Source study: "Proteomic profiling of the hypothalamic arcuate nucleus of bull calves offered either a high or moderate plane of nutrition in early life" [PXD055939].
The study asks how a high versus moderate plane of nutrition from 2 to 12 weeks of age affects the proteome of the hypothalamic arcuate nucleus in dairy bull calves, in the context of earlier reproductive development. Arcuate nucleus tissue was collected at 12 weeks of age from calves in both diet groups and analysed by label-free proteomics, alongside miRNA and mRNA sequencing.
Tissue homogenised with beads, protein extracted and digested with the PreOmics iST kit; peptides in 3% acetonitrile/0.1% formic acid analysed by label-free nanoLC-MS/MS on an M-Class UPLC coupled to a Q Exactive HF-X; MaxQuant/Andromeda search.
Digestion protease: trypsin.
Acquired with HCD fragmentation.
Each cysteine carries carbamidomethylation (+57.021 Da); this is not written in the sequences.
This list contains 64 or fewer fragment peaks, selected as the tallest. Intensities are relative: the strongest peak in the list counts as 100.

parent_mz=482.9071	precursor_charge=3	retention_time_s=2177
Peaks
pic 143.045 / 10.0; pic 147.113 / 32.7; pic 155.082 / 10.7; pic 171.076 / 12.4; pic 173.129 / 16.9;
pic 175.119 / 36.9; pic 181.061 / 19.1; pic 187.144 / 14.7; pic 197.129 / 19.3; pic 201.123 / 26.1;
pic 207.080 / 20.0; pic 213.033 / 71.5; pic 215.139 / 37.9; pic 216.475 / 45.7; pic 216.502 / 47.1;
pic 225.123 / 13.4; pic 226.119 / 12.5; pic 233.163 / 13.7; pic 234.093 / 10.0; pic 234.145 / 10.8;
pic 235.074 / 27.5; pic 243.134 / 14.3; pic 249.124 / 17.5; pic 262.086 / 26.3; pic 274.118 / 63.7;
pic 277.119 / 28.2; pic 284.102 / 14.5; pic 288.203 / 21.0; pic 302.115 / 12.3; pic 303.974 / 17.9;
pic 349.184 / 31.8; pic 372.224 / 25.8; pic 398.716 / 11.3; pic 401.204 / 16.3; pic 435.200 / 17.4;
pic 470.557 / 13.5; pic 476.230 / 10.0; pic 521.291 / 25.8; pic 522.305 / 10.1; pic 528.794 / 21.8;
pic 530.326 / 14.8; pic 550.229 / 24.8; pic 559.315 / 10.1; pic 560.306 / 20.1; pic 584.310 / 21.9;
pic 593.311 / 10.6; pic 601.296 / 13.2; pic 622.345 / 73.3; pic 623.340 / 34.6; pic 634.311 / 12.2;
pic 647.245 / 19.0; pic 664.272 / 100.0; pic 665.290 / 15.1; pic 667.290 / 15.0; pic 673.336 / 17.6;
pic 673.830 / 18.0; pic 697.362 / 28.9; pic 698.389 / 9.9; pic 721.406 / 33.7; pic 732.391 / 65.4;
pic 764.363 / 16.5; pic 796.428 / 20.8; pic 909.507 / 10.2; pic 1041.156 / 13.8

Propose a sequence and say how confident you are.
TCEFIVHSTPQK
Reliability: 0.99

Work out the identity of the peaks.
mz,ion
147.113,y1
349.184,y6++
697.362,y6
262.086,b2
372.224,y3
550.229,internal-CEFI
584.310,y10-H2O++
528.794,y9++
796.428,y7
560.306,y5
673.336,y11++
435.200,b7-H2O++
398.716,y7++
593.311,y10++
909.507,y8
234.093,a2